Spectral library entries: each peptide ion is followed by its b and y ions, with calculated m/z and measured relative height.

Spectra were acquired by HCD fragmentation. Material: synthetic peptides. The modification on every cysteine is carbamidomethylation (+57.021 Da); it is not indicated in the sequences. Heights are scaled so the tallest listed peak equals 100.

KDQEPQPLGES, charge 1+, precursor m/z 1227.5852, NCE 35
235.0925|1% (y2)
244.1292|8% (b2)
292.1139|2% (y3)
372.1878|7% (b3)
405.1980|3% (y4)
501.2303|25% (b4)
502.2508|100% (y5)
598.2831|8% (b5)
630.3093|3% (y6)
726.3417|47% (b6)
727.3621|43% (y7)
823.3945|3% (b7)
856.4047|2% (y8)
936.4785|14% (b8)
984.4633|1% (y9)
993.5000|4% (b9)
1122.5426|8% (b10)

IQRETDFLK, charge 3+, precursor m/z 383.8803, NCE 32
147.1128|100% (y1)
204.1363|4% (y3++)
242.1499|2% (b2)
260.1969|39% (y2)
372.1878|4% (b6++)
407.2653|31% (y3)
454.7455|14% (y7++)
518.7747|52% (y8++)
522.2922|10% (y4)
527.2936|4% (b4)
743.3682|33% (b6)
752.3825|2% (y6)
890.4366|33% (b7)

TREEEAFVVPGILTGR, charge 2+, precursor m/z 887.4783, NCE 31
175.1190|21% (y1)
333.1881|14% (y3)
516.2413|22% (b4)
645.2839|34% (b5)
713.4304|100% (y7)
812.4988|39% (y8)
836.9545|12% (y15++)
962.4578|22% (b8)
1058.6357|12% (y10)
1061.5262|86% (b9)
1129.6729|50% (y11)
1215.6005|12% (b11)
1258.7155|38% (y12)

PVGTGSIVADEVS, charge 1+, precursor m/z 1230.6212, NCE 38
106.0499|1% (y1)
197.1284|96% (b2)
205.1183|3% (y2)
254.1499|100% (b3)
355.1976|59% (b4)
499.2511|100% (b6)
612.3351|28% (b7)
711.4036|10% (b8)
782.4407|3% (b9)
897.4677|8% (b10)

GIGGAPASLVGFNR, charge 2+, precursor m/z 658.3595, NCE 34
171.1128|11% (b2)
175.1190|5% (y1)
228.1343|5% (b3)
285.1557|6% (b4)
289.1619|4% (y2)
356.1928|10% (b5)
436.2303|3% (y3)
453.2456|1% (b6)
480.7667|35% (y9++)
493.2518|29% (y4)
516.2853|2% (y10++)
524.2827|1% (b7)
573.3067|1% (y12++)
592.3202|20% (y5)
611.3148|1% (b8)
705.4042|9% (y6)
724.3988|1% (b9)
792.4363|22% (y7)
823.4672|1% (b10)
863.4734|13% (y8)
960.5261|100% (y9)
1031.5632|4% (y10)
1088.5847|3% (y11)
1145.6062|19% (y12)

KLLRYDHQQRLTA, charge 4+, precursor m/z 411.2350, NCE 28
191.1026|8% (y2)
242.1863|1% (b2)
309.5117|8% (b7+++)
352.1979|4% (b8+++)
358.7061|10% (y6++)
394.8841|1% (b9+++)
395.2345|3% (b6++)
427.2356|5% (y7++)
429.8899|1% (y10+++)
446.9178|5% (b10+++)
460.2878|8% (y4)
463.7640|18% (b7++)
467.5846|23% (y11+++)
484.6125|3% (b11+++)
484.7491|1% (y8++)
505.2793|100% (y12+++)
518.2950|5% (b12+++)
527.7933|2% (b8++)
588.3464|12% (y5)
591.8226|1% (b9++)
644.3312|1% (y10++)
700.8733|1% (y11++)
716.4050|8% (y6)
726.4152|1% (b11++)
789.4617|1% (b6)